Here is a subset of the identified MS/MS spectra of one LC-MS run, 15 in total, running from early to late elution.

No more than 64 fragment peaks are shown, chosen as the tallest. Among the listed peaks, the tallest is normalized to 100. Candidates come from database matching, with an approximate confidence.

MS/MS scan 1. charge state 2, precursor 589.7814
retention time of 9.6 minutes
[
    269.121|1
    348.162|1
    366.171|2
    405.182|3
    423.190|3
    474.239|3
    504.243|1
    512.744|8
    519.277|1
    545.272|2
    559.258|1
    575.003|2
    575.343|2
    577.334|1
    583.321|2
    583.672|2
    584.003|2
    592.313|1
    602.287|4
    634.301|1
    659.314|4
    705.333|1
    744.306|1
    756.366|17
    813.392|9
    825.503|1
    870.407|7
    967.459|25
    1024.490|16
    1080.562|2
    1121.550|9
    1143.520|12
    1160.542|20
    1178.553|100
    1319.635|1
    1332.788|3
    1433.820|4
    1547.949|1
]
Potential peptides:
* GPGPGGPGGAGGARGG (confidence 0.99)
Share of listed intensity explained: 79%; Backbone bonds with an ion: 10 of 15
Peak labels:
269.121 → internal GPGG
348.162 → b5-H2O
366.171 → b5
405.182 → b6-H2O
423.190 → b6
474.239 → y6
504.243 → y14-NH3 2+
512.744 → y14 2+
545.272 → y7
559.258 → b8-H2O
602.287 → y8
634.301 → b9
659.314 → y9
705.333 → b10
756.366 → y10
813.392 → y11
870.407 → y12
967.459 → y13
1024.490 → y14
1121.550 → y15
1178.553 → prec

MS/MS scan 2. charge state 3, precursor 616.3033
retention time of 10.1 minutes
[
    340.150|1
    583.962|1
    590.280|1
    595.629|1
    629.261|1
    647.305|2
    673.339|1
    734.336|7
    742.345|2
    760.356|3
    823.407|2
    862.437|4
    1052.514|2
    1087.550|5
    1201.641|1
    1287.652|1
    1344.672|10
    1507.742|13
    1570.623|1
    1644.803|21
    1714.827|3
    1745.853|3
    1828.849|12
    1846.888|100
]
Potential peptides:
* TTHYGSLPQKSQRTQD (confidence 0.99)
Share of listed intensity explained: 87%; Backbone bonds with an ion: 9 of 15
Peak labels:
629.261 → b6-H2O
647.305 → y5
734.336 → y6
742.345 → b7-H2O
760.356 → b7
862.437 → y7
1087.550 → y9
1287.652 → y11
1344.672 → y12
1507.742 → y13
1644.803 → y14
1745.853 → y15
1846.888 → prec

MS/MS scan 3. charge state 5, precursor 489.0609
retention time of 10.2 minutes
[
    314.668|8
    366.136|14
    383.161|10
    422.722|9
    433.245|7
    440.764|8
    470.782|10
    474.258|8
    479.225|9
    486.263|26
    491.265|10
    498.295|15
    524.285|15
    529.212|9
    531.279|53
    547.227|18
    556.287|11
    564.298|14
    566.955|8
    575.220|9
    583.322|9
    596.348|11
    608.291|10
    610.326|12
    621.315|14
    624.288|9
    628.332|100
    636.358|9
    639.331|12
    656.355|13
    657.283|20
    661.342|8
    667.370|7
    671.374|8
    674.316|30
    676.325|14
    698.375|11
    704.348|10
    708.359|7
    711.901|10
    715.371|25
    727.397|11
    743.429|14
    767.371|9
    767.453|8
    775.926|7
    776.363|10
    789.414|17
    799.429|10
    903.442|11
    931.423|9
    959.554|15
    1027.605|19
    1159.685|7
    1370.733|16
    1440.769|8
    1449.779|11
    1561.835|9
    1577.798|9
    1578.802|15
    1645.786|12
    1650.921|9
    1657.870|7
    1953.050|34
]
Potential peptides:
* KEKAQAKVGSLDNAHHVPGGGNVK (confidence 0.90)
Share of listed intensity explained: 36%; Backbone bonds with an ion: 10 of 23
Peak labels:
314.668 → y7 2+
383.161 → internal PGGGN
433.245 → b8-H2O 2+
470.782 → b9 2+
474.258 → y5
531.279 → y6
628.332 → y7
639.331 → b6-NH3
656.355 → b6
711.901 → b14-H2O 2+
727.397 → y8
767.453 → b7-NH3
789.414 → b15 2+
1027.605 → b10
1440.769 → b14
1577.798 → b15
1578.802 → b15 isotope
1657.870 → y17

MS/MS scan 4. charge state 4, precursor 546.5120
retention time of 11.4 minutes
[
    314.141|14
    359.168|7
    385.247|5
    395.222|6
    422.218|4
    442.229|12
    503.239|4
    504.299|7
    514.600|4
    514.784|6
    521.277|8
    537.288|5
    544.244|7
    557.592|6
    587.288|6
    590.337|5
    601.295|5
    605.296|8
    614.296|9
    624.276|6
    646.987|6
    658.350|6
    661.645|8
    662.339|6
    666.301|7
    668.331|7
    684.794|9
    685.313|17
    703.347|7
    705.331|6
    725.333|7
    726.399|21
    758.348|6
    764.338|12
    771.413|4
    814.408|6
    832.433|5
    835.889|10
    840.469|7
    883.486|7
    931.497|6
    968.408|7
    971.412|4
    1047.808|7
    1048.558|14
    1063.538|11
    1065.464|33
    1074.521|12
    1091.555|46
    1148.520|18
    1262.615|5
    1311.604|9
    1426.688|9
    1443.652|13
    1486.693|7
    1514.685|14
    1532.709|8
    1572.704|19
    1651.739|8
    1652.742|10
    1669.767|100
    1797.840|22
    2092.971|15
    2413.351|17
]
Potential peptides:
* AEGQKPGFGYGGRASDYKSAH (confidence 0.99)
Share of listed intensity explained: 45%; Backbone bonds with an ion: 12 of 20
Peak labels:
314.141 → y3
359.168 → internal PGFG
442.229 → y4
587.288 → y5-H2O
605.296 → y5
661.645 → y19 3+
668.331 → b7
684.794 → y13 2+
758.348 → y14 2+
1074.521 → b11-H2O
1091.555 → y10
1148.520 → y11
1311.604 → y12
1572.704 → y15
1651.739 → y16-H2O
1652.742 → y16-NH3
1669.767 → y16
1797.840 → y17

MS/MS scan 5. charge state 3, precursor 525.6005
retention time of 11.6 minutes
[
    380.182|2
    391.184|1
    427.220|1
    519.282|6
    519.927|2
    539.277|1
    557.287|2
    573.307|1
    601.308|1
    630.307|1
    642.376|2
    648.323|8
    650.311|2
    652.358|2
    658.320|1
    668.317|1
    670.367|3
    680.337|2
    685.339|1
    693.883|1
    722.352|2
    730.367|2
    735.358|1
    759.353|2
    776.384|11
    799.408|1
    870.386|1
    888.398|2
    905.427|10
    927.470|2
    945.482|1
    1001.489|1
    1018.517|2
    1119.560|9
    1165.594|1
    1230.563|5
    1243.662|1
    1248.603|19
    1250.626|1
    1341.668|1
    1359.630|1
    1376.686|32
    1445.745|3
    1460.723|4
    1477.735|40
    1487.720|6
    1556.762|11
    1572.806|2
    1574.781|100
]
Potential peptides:
* PTKETIEQEKRSE (confidence 0.99)
Share of listed intensity explained: 87%; Backbone bonds with an ion: 10 of 12
Peak labels:
380.182 → y6-NH3 2+
391.184 → y3
519.282 → y4
519.927 → prec-NH3 3+
539.277 → b5-H2O
557.287 → b5
630.307 → y5-H2O
642.376 → a6
648.323 → y5
652.358 → b6-H2O
670.367 → b6
680.337 → y11-NH3 2+
730.367 → y12-H2O 2+
759.353 → y6-NH3
776.384 → y6
799.408 → b7
888.398 → y7-NH3
905.427 → y7
927.470 → b8
1001.489 → y8-NH3
1018.517 → y8
1119.560 → y9
1230.563 → y10-H2O
1248.603 → y10
1376.686 → y11
1460.723 → y12-NH3
1477.735 → y12
1574.781 → prec

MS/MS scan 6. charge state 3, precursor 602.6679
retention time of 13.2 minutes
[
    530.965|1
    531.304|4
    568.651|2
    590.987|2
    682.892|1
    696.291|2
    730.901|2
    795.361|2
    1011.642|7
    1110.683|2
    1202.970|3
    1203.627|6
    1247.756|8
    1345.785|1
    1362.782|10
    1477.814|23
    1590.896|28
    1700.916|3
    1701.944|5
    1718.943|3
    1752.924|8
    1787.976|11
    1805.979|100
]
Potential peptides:
* SQIDDHVPKRASARIL (confidence 0.90)
Share of listed intensity explained: 84%; Backbone bonds with an ion: 7 of 15
Peak labels:
530.965 → y14 3+
696.291 → b6
730.901 → y13-NH3 2+
795.361 → b7
1011.642 → y9
1110.683 → y10
1247.756 → y11
1345.785 → y12-NH3
1362.782 → y12
1477.814 → y13
1590.896 → y14
1700.916 → y15-H2O
1701.944 → y15-NH3
1718.943 → y15
1805.979 → prec

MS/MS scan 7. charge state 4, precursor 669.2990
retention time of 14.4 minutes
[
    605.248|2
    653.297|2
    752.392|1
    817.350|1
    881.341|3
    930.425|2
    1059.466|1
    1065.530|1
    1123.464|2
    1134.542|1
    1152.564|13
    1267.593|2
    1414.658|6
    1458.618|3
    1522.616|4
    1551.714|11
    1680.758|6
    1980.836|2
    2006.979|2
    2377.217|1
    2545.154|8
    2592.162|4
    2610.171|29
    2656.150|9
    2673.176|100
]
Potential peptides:
* [Acetyl]-SFGRDM[Oxidation]ELEHFDERDKAQRYS (confidence 0.90)
Share of listed intensity explained: 29%; Backbone bonds with an ion: 8 of 20
Peak labels:
653.297 → prec-CH4SO 4+
752.392 → y6
817.350 → b7-CH4SO
881.341 → b7
930.425 → b8-CH4SO
1059.466 → b9-CH4SO
1123.464 → b9
1152.564 → y9
1267.593 → y10
1414.658 → y11
1458.618 → b12-CH4SO
1522.616 → b12
1551.714 → y12
1680.758 → y13
2545.154 → y20

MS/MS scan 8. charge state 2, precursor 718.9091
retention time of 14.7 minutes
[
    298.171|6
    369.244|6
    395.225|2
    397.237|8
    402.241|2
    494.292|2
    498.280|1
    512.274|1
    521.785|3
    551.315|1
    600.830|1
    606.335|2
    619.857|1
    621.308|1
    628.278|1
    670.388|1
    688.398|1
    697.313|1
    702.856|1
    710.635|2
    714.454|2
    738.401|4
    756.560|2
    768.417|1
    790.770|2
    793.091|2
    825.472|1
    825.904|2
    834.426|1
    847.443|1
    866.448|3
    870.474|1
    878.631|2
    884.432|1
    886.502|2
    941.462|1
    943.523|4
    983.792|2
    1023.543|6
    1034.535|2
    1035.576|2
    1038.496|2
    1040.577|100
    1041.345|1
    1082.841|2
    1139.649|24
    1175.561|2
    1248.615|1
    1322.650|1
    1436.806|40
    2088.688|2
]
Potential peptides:
* PTVVPGGDLAKVQR (confidence 0.99)
Share of listed intensity explained: 78%; Backbone bonds with an ion: 8 of 13
Peak labels:
298.171 → b3
369.244 → a4
397.237 → b4
402.241 → y3
494.292 → b5
512.274 → y10-NH3 2+
551.315 → b6
619.857 → y12 2+
670.388 → y13 2+
714.454 → y6
886.502 → y8
943.523 → y9
1023.543 → y10-NH3
1035.576 → b11
1040.577 → y10
1139.649 → y11
1436.806 → prec

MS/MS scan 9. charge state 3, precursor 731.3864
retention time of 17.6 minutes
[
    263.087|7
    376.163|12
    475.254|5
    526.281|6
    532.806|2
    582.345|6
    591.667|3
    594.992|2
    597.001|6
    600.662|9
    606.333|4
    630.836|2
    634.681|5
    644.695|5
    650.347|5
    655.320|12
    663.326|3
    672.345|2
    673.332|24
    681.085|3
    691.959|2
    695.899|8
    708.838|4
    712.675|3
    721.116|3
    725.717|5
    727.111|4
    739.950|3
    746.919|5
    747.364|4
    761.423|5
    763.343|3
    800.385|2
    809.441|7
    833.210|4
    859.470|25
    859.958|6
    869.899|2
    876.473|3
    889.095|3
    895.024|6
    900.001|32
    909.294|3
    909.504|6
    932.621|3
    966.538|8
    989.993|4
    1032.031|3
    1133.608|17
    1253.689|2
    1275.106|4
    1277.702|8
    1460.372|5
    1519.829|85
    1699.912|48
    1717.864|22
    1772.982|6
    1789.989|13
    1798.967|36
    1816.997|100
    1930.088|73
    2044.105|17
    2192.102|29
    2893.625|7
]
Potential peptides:
* AGKHVPRAVFVDLEPTVIDE (confidence 0.90)
Share of listed intensity explained: 65%; Backbone bonds with an ion: 8 of 19
Peak labels:
263.087 → y2
376.163 → y3
475.254 → internal FVDL
526.281 → internal PTVID
630.836 → b12-NH3 2+
655.320 → y6-H2O
673.332 → y6
695.899 → b13 2+
725.717 → prec-NH3 3+
859.470 → b16 2+
859.958 → b16 2+ isotope
900.001 → y16 2+
1277.702 → b12
1519.829 → b14
1699.912 → y15
1798.967 → y16
1816.997 → b17
1930.088 → b18

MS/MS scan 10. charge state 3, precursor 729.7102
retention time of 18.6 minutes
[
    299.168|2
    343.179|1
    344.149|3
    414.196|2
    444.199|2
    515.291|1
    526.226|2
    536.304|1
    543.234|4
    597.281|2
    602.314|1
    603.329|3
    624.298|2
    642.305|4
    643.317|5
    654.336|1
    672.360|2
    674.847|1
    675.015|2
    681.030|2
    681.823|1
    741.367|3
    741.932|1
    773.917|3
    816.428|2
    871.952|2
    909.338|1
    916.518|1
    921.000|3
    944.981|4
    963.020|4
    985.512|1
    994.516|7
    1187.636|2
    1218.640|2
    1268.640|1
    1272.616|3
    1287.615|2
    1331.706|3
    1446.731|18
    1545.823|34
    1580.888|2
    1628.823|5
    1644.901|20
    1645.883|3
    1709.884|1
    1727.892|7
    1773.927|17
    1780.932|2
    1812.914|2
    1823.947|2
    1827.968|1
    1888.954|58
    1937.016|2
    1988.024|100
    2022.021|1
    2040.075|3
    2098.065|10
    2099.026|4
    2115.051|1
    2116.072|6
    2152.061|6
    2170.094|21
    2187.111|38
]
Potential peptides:
* AQVDEVVDIM[Oxidation]RVNVDKVLE (confidence 0.99)
Share of listed intensity explained: 79%; Backbone bonds with an ion: 14 of 18
Peak labels:
299.168 → b3
414.196 → b4
536.304 → y9 2+
543.234 → b5
603.329 → y5
624.298 → b6-H2O
642.305 → b6
741.367 → b7
816.428 → y7
944.981 → y16 2+
985.512 → y17-H2O 2+
994.516 → y17 2+
1218.640 → y10
1272.616 → b11
1331.706 → y11
1446.731 → y12
1545.823 → y13
1580.888 → y14-CH4SO
1644.901 → y14
1645.883 → y14 isotope
1773.927 → y15
1888.954 → y16
1988.024 → y17
2022.021 → b18-H2O
2040.075 → b18
2098.065 → y18-H2O
2099.026 → y18-NH3
2116.072 → y18
2187.111 → prec

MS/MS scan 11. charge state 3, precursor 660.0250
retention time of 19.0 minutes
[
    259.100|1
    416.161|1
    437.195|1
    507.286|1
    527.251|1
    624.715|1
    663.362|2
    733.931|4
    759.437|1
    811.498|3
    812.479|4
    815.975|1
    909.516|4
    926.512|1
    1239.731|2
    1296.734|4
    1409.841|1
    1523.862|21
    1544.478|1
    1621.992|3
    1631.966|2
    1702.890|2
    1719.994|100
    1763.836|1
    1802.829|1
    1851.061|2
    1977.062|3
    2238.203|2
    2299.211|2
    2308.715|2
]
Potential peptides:
* EEPVGGLGSLLDPAKKSPIA (confidence 0.90)
Share of listed intensity explained: 80%; Backbone bonds with an ion: 8 of 19
Peak labels:
259.100 → b2
437.195 → b4-H2O
733.931 → y15 2+
811.498 → y8
909.516 → y9-NH3
926.512 → y9
1239.731 → y12
1296.734 → y13
1409.841 → y14
1523.862 → y16
1719.994 → y18

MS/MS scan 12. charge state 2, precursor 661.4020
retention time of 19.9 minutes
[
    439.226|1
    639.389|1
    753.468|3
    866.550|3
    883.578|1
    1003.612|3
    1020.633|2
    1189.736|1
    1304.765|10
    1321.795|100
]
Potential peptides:
* STLHLVLRLRGG (confidence 0.90)
Share of listed intensity explained: 92%; Backbone bonds with an ion: 3 of 11
Peak labels:
439.226 → b4
753.468 → y7-NH3
866.550 → y8-NH3
883.578 → y8
1003.612 → y9-NH3
1020.633 → y9
1189.736 → b10
1321.795 → prec

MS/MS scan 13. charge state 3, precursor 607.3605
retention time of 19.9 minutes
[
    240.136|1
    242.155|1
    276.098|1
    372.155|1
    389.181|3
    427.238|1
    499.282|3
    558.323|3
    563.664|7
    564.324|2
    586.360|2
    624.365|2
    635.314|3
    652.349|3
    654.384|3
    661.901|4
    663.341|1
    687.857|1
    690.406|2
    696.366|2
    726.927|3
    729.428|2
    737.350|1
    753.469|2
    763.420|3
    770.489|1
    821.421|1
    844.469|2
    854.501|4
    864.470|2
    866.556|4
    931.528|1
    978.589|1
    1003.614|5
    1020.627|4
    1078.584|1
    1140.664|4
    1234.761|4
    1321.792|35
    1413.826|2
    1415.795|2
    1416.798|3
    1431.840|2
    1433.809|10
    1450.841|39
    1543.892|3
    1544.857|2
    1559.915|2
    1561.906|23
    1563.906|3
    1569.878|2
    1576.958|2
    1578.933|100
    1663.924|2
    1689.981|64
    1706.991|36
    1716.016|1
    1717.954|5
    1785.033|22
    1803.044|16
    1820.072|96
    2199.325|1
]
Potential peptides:
* IQKESTLHLVLRLRGG (confidence 0.90)
Share of listed intensity explained: 76%; Backbone bonds with an ion: 7 of 15
Peak labels:
499.282 → b4
654.384 → y6-NH3
753.469 → y7-NH3
770.489 → y7
866.556 → y8-NH3
1003.614 → y9-NH3
1020.627 → y9
1234.761 → y11
1321.792 → y12
1433.809 → y13-NH3
1450.841 → y13
1561.906 → y14-NH3
1578.933 → y14
1689.981 → y15-NH3
1706.991 → y15
1820.072 → prec

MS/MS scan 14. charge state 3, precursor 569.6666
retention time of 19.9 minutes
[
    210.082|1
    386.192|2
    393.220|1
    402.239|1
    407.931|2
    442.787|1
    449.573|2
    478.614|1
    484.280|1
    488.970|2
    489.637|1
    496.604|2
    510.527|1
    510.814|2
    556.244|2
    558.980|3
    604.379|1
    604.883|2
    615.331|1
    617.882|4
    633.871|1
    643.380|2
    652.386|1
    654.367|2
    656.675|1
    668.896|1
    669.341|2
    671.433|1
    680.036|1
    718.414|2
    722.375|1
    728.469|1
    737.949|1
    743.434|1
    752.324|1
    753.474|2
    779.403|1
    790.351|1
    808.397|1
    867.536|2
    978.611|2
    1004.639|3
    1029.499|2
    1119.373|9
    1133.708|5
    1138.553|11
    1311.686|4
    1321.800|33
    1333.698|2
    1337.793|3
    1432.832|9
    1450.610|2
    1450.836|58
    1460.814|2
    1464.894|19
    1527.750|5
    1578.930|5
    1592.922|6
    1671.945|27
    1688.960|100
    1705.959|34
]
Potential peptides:
* QKESTLHLVLRLRGG (confidence 0.99)
Share of listed intensity explained: 32%; Backbone bonds with an ion: 8 of 14
Peak labels:
386.192 → b3
402.239 → y4
484.280 → y13 3+
510.814 → y9 2+
617.882 → y11 2+
652.386 → y12-H2O 2+
669.341 → b6-H2O
671.433 → y6
753.474 → y7-NH3
1133.708 → y10
1321.800 → y12
1432.832 → y13-H2O
1450.836 → y13
1578.930 → y14

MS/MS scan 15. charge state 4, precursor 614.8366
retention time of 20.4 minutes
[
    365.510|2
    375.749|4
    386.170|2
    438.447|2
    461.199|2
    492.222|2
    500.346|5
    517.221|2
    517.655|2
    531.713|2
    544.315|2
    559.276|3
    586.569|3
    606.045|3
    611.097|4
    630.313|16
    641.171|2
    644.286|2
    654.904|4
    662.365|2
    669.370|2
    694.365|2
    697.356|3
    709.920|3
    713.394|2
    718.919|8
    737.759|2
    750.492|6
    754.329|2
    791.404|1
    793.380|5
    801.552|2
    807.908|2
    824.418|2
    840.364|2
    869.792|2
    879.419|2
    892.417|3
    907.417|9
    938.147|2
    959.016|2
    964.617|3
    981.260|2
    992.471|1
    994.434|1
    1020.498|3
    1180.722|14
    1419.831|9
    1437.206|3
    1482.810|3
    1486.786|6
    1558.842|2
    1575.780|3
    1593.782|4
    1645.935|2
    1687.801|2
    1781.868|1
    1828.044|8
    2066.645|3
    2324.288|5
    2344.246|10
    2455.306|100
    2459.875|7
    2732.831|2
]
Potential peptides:
* GRTLSDYNIQKESTLHLVLRL (confidence 0.99)
Share of listed intensity explained: 31%; Backbone bonds with an ion: 10 of 20
Peak labels:
375.749 → y6 2+
500.346 → y4
630.313 → b6
654.904 → y11 2+
709.920 → y12-H2O 2+
718.919 → y12 2+
750.492 → y6
793.380 → b7
879.419 → a8
907.417 → b8
964.617 → y8
1020.498 → b9
1180.722 → y10
1419.831 → y12-NH3
1575.780 → b14-H2O
1593.782 → b14
1645.935 → y14-H2O

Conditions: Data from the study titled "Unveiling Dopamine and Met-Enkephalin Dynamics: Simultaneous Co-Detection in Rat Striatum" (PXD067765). Sample: Rattus norvegicus. Fast-scan cyclic voltammetry at carbon microelectrodes was used to co-detect dopamine and met-enkephalin release in rat striatal slices under electrical stimulation of varying parameters. Peptides released from slices were captured on C18 microbeads and analysed by mass spectrometry to validate the enkephalin signals. Released neuropeptides captured on C18 microbeads placed on striatal slices, eluted and analysed by nanoLC-nanoESI-TIMS-MS/MS on a Bruker timsTOF Pro 2. The sample: material: striatal slice releasate; extract: C18 microbead capture. Take into account that no protease digestion was applied to these peptides. Instrument = timsTOF Pro 2.